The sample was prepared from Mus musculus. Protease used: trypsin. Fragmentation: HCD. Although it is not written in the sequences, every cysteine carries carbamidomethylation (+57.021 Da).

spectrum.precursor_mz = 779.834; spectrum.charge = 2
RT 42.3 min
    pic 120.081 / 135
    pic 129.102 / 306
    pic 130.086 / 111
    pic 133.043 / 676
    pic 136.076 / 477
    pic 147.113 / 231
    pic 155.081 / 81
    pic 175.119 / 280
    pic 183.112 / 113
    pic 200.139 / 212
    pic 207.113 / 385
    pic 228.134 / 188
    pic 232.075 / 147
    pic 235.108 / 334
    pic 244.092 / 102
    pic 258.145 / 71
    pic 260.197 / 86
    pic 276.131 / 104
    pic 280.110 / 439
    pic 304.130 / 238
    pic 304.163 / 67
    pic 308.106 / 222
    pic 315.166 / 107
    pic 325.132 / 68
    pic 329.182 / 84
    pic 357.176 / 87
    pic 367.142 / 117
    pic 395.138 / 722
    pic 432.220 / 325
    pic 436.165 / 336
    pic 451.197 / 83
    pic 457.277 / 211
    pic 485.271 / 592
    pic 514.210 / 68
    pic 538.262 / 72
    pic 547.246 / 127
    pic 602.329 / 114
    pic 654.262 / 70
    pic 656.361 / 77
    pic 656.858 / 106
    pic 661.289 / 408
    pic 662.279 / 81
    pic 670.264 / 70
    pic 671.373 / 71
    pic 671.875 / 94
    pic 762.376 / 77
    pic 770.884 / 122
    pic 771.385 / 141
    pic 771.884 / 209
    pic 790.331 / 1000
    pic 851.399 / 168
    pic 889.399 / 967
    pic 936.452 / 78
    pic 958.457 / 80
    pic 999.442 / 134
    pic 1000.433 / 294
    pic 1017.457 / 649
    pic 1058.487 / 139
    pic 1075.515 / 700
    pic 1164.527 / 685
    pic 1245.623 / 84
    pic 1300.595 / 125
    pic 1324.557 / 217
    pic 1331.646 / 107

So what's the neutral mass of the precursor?
It comes to 1557.653 Da, via (m/z − 1.00728) × 2.

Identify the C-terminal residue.
Arginine, written R.

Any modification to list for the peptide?
No modifications to list.

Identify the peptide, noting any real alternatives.
#1 YACFQVENDQER (confidence 0.99)

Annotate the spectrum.
y1 (175.119), y2 (304.163), y3 (432.220), y4 (547.246), y5 (661.289), y6 (790.331), y7 (889.399), y8 (1017.457), y9 (1164.527), y10 (1324.557), b2 (235.108), b3 (395.138), b5 (670.264), y8-H2O (999.442), y8-NH3 (1000.433), y10-NH3 2+ (654.262), a2 (207.113), a3 (367.142), internal QV-CO (200.139), internal QV (228.134), internal AC (232.075), internal EN (244.092), internal CF-CO (280.110), internal CF (308.106), internal QVE (357.176), internal CFQ (436.165), imm F (120.081), imm C(cam) (133.043), imm Y (136.076)

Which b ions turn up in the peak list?
b2, b3 and b5.

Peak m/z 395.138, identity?
m/z 395.138 represents b3, namely the first 3 residues (YAC), charge 1+.

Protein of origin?
SEC24 homolog C, COPII coat complex component (Sec24c, G3X972), residues 725 to 736.